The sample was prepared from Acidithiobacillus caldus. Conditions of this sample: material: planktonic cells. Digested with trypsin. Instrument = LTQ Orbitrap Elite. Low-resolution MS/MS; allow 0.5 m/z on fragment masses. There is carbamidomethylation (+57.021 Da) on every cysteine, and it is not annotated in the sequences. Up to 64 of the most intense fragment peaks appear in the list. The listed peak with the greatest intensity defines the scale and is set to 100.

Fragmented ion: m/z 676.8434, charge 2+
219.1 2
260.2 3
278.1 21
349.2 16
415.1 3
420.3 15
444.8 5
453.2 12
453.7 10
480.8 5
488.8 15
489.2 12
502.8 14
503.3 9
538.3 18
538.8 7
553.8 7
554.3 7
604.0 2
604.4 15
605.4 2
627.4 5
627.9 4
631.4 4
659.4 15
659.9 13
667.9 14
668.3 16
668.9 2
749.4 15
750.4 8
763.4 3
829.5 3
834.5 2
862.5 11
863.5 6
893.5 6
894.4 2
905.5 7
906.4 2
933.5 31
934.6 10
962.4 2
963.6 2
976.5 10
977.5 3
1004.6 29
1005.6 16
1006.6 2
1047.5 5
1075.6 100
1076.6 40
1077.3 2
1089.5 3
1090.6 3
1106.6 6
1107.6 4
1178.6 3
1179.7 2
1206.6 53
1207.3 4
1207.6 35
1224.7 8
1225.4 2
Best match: VFGRCELAAAMK - almost certain
Formula: C58H97N17O16S2
Theoretical neutral mass: 1351.6741 Da
Protein match: Lysozyme C (LYZ, P00698)
Taxon: Gallus gallus
Order not fixed by the main ion series: G3-R4, C5-E6
Assignments: y2 (278.1), y3 (349.2), y4 (420.3), y6 (604.4), y8 (893.5), y10 (1106.6), y10++ (553.8), y11++ (627.4), b6 (749.4), b7 (862.5), b8 (933.5), b9 (1004.6), b9++ (502.8), b10 (1075.6), b10++ (538.3), b11 (1206.6), y2-H2O (260.2), y10-NH3 (1089.5), a7 (834.5), a8 (905.5), a9 (976.5), a11 (1178.6), precursor-H2O++ (667.9), y6 iso1 (605.4), b6 iso1 (750.4), b7 iso1 (863.5), y8 iso1 (894.4), b8 iso1 (934.6), b9 iso1 (1005.6), b10 iso1 (1076.6), y10 iso1 (1107.6)